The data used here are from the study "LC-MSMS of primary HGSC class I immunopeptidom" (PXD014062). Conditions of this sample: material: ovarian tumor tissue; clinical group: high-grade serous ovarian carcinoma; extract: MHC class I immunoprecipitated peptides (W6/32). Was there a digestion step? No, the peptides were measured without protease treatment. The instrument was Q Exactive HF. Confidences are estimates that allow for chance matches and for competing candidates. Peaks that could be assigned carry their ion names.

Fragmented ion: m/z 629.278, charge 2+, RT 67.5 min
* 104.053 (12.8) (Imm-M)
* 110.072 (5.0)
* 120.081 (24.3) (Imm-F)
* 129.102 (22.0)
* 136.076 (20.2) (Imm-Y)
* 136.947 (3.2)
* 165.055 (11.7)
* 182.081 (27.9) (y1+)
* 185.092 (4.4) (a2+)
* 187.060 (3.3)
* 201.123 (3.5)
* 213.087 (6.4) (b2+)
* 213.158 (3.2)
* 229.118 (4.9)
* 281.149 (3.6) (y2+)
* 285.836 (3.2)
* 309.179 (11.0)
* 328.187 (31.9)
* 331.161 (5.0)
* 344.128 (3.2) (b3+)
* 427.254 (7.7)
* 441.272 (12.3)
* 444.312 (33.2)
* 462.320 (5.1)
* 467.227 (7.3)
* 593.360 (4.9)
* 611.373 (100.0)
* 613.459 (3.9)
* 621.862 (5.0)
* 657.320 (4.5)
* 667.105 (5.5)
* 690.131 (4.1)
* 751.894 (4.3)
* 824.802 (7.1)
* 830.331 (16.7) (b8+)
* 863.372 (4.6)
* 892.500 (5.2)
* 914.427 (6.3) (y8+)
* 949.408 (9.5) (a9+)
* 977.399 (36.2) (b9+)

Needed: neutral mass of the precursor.
Take the m/z, subtract 1.00728, multiply what remains by 2, and you get 1256.541 Da.

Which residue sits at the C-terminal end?
Tyrosine, written Y.

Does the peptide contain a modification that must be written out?
No reportable modification.

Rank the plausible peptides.
DPMGKEGDFVY
Reliability: very high, 99%

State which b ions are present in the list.
b2, b3, b8 and b9.

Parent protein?
SAM and SH3 domain-containing protein 1 (SASH1, O94885), residues 426 to 436.

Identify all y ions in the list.
y1, y2 and y8.